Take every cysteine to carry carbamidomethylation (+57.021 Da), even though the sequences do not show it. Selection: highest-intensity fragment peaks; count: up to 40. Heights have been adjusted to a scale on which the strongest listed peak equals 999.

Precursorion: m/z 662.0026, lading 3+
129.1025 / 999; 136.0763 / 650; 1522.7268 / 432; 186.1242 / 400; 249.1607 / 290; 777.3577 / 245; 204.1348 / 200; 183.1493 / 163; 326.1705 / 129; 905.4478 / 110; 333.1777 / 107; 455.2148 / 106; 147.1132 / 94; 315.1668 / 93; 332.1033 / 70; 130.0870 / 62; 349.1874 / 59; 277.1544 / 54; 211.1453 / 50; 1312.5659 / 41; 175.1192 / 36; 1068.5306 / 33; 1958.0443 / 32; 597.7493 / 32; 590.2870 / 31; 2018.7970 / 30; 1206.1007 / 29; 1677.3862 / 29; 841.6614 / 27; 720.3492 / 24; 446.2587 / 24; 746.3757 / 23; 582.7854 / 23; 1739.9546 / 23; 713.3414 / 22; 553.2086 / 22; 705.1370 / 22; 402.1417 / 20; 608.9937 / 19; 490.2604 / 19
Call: IYGKPIDEYKGNCIEGK
Confidence: confident
Other contenders: -
Modifications: only the fixed ones; Theoretical neutral mass: 1982.9772 Da; Cleavages seen: 11 of 16; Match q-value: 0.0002; Protein match: Urocanate hydratase (hutU, A0A0B7GRK8); Location: 87-103; Precursor neutral mass: 1982.986 Da; Order not fixed by the main ion series: I1-Y2, G3-K4, D7-E8, G11-C13
Matched peaks:
129.1025  y1-18
130.0870  y1-17
136.0763  Y immonium
147.1132  y1
183.1493  internal-PI-28
186.1242  y2-18
204.1348  y2
211.1453  internal-PI
249.1607  a2
277.1544  b2
315.1668  y3-18
326.1705  internal-PID
332.1033  internal-GNC
333.1777  y3
349.1874  internal-YGK
446.2587  y4
455.2148  internal-PIDE
590.2870  y10-18^2+
713.3414  y12^2+
746.3757  internal-PIDEYK
777.3577  y7
905.4478  y8
1068.5306  y9
1312.5659  y11
1522.7268  y13

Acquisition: Sample conditions: material: cell pellet. Protein digestion was performed with trypsin. Source instrument: Q Exactive.